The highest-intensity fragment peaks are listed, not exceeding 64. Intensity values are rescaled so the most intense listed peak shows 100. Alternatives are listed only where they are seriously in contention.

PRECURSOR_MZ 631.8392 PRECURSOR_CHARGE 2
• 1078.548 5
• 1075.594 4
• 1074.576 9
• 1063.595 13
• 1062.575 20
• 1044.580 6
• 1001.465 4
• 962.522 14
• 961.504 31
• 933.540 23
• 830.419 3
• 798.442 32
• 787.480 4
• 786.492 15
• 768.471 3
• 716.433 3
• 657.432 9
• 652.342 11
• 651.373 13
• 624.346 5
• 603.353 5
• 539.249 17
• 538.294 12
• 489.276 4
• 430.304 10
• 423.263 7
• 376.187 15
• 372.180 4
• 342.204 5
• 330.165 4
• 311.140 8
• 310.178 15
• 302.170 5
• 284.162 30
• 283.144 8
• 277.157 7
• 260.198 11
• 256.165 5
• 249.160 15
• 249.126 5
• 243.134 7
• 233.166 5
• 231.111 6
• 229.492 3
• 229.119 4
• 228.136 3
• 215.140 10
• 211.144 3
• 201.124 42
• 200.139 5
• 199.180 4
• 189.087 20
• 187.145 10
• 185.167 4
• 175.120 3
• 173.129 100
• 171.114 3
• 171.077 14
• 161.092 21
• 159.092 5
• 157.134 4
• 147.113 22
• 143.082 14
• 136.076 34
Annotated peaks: 147.113 -> y1 +K, 310.178 -> y2 +Y, 423.263 -> y3 +I, 538.294 -> y4 +D, 651.373 -> y5 +I, 798.442 -> y6 +F, 961.504 -> y7 +Y, 1074.576 -> y8 +L, 189.087 -> b2 +ST, 302.170 -> b3 +L, 171.077 -> b2-H2O, 284.162 -> b3-H2O, 161.092 -> a2, 342.204 -> int(IDI), 376.187 -> int(FID), 489.276 -> int(FIDI), 539.249 -> int(YFID), 136.076 -> imm. Y
Interpretation: STLYFIDIYK [0.99]
PTMs: none
Elemental formula: C62H91N11O17
Calculated monoisotopic mass: 1261.6594 Da
Precursor mass error: +3.5 ppm
Matched intensity: 40%
Bond coverage: 8 of 9
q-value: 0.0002
Measured neutral mass: 1261.664 Da
Likely also present: SLEFENLGILK (2+, m/z 631.85): 201.124 -> b2, 260.198 -> y2, 330.165 -> b3, 430.304 -> y4, 657.432 -> y6, 933.540 -> y8

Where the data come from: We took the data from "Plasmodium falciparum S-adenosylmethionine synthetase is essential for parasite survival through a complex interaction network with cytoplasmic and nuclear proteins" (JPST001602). Experimental condition: organism: Plasmodium falciparum; strain: NF54; extract: streptavidin pull-down of biotinylated proteins; method: nanoLC-MS/MS Orbitrap Exploris 480 DDA positive mode. Digestion enzyme: trypsin. Fragmentation was done with HCD.